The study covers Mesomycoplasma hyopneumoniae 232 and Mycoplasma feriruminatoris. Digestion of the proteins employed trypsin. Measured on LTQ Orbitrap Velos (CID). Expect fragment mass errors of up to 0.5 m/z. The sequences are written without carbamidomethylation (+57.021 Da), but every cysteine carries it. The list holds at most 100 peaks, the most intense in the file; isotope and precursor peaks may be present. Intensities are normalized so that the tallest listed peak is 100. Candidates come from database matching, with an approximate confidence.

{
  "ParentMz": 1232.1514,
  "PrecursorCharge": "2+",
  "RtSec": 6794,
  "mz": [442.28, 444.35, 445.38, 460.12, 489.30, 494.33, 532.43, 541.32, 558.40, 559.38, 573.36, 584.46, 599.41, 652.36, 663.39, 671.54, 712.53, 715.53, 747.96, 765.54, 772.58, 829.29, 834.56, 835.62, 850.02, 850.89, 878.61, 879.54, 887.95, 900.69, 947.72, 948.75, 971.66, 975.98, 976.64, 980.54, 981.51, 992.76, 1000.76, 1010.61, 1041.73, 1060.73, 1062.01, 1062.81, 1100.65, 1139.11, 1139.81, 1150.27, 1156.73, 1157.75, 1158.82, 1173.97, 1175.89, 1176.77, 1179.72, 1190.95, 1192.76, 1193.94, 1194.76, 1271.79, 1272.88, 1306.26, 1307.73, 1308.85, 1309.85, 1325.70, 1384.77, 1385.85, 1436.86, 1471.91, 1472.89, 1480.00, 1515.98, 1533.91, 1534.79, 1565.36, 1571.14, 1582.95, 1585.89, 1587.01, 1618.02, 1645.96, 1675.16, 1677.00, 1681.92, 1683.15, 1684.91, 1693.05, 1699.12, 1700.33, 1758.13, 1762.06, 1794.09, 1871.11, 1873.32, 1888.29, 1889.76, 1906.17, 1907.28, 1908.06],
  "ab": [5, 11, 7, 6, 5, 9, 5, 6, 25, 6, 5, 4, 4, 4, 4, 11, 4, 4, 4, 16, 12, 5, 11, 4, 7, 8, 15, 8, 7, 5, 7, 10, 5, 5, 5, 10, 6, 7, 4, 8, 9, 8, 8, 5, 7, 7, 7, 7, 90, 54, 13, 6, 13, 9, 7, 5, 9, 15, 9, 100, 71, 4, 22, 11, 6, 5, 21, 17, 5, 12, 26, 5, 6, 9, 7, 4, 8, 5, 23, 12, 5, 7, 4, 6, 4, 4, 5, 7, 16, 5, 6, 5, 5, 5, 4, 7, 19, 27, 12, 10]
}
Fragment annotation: 444.35 y4, 558.40 y5, 671.54 y6, 772.58 y7, 1156.73 y11, 1271.79 y12, 1384.77 y13, 1471.91 y14, 1585.89 y15, 1699.12 y16, 850.02 y16++, 1175.89 y21++, 652.36 b5, 765.54 b6, 878.61 b7, 992.76 b8, 1192.76 b10, 1307.73 b11, 1533.91 b13, 1906.17 b17, 541.32 y5-NH3, 1041.73 y10-H2O, 1681.92 y16-NH3, 1794.09 y17-H2O, 1515.98 b13-H2O, 559.38 y5 M+1, 879.54 b7 M+1, 1157.75 y11 M+1, 1272.88 y12 M+1, 1308.85 b11 M+1, 1385.85 y13 M+1, 1534.79 b13 M+1, 1587.01 y15 M+1, 1907.28 b17 M+1
Candidate: LYDLFLLNSIDPESATINPSIK, very strong, 99%
PTMs: none
Theoretical neutral mass: 2462.2945 Da
Explained intensity: 60%
Backbone bonds with an ion: 13 of 21
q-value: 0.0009
Residues whose order the peaks leave open: Y2-F5, P12-E13, S14-A15, P19-K22